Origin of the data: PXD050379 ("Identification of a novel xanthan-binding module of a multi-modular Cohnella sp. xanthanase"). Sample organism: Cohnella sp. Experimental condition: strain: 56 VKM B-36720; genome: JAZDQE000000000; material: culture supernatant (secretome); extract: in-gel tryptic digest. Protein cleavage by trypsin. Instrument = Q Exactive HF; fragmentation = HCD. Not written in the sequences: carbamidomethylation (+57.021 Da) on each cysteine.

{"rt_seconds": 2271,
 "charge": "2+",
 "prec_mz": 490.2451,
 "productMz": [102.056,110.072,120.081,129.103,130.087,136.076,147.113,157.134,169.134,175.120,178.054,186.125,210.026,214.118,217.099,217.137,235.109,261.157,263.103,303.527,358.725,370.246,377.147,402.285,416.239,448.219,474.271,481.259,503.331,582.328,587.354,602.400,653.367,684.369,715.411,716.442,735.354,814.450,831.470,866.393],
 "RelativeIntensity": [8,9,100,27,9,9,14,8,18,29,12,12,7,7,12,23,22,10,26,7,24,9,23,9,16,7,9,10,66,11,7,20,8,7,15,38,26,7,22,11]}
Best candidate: IMSLDDASK (strong)
PTMs: none
Elemental formula: C40H70N10O16S
Theoretical neutral mass: 978.4692 Da
Mass error: +6.6 ppm
Share of listed intensity explained: 15%
Bonds covered: 3 of 8
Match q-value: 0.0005
From protein: Tryptophan--tRNA ligase (trpS, A0ABT6TBM4)
Peak labels: {"y1-H2O": 129.103, "y1-NH3": 130.087, "y1": 147.113, "a2": 217.137, "y7": 735.354, "y8": 866.393}